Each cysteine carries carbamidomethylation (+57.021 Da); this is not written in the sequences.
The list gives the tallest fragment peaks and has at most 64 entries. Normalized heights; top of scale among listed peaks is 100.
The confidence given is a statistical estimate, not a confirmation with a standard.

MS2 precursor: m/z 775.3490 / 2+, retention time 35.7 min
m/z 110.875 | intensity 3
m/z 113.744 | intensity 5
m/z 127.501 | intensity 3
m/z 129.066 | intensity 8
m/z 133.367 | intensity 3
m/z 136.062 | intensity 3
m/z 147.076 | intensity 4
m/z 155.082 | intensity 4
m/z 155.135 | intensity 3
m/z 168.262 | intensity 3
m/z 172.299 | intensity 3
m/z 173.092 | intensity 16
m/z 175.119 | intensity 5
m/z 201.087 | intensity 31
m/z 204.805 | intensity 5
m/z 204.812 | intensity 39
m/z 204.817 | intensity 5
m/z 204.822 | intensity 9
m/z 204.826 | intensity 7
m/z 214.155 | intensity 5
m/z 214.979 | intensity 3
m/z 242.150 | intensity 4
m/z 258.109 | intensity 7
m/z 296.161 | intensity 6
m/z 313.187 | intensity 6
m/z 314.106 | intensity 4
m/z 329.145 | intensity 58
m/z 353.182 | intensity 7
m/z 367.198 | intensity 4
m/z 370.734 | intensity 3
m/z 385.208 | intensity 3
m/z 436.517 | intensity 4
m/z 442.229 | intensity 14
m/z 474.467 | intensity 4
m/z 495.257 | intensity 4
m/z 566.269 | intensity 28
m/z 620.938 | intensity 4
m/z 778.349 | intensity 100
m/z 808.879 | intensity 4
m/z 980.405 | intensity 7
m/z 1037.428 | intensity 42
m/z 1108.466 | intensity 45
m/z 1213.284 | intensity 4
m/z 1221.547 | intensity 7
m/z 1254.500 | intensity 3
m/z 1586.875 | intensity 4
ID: AEQLAGSDPDYNNR
ID confidence: 99%
Chemical formula: C63H96N20O26
Precursor error: +1.9 ppm
Explained intensity: 71%
Residues whose order the peaks leave open: A1-E2, S7-D8, P9-D10, Y11-N13
Peak labels:
m/z 110.875 | intensity 3 | assignment unassigned
m/z 113.744 | intensity 5 | assignment unassigned
m/z 127.501 | intensity 3 | assignment unassigned
m/z 129.066 | intensity 8 | assignment internal AG
m/z 133.367 | intensity 3 | assignment unassigned
m/z 136.062 | intensity 3 | assignment unassigned
m/z 147.076 | intensity 4 | assignment unassigned
m/z 155.082 | intensity 4 | assignment unassigned
m/z 155.135 | intensity 3 | assignment unassigned
m/z 168.262 | intensity 3 | assignment unassigned
m/z 172.299 | intensity 3 | assignment unassigned
m/z 173.092 | intensity 16 | assignment a2+
m/z 175.119 | intensity 5 | assignment y1+
m/z 201.087 | intensity 31 | assignment b2+
m/z 204.805 | intensity 5 | assignment unassigned
m/z 204.812 | intensity 39 | assignment unassigned
m/z 204.817 | intensity 5 | assignment unassigned
m/z 204.822 | intensity 9 | assignment unassigned
m/z 204.826 | intensity 7 | assignment unassigned
m/z 214.155 | intensity 5 | assignment internal QL-CO
m/z 214.979 | intensity 3 | assignment unassigned
m/z 242.150 | intensity 4 | assignment internal QL
m/z 258.109 | intensity 7 | assignment internal EQ
m/z 296.161 | intensity 6 | assignment unassigned
m/z 313.187 | intensity 6 | assignment internal QLA
m/z 314.106 | intensity 4 | assignment unassigned
m/z 329.145 | intensity 58 | assignment b3+
m/z 353.182 | intensity 7 | assignment unassigned
m/z 367.198 | intensity 4 | assignment unassigned
m/z 370.734 | intensity 3 | assignment unassigned
m/z 385.208 | intensity 3 | assignment unassigned
m/z 436.517 | intensity 4 | assignment unassigned
m/z 442.229 | intensity 14 | assignment b4+
m/z 474.467 | intensity 4 | assignment unassigned
m/z 495.257 | intensity 4 | assignment b5-H2O+
m/z 566.269 | intensity 28 | assignment y4+
m/z 620.938 | intensity 4 | assignment unassigned
m/z 778.349 | intensity 100 | assignment y6+
m/z 808.879 | intensity 4 | assignment unassigned
m/z 980.405 | intensity 7 | assignment y8+
m/z 1037.428 | intensity 42 | assignment y9+
m/z 1108.466 | intensity 45 | assignment y10+
m/z 1213.284 | intensity 4 | assignment unassigned
m/z 1221.547 | intensity 7 | assignment y11+
m/z 1254.500 | intensity 3 | assignment unassigned
m/z 1586.875 | intensity 4 | assignment unassigned

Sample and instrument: Proteolytic enzyme: trypsin. Which instrument? Q Exactive.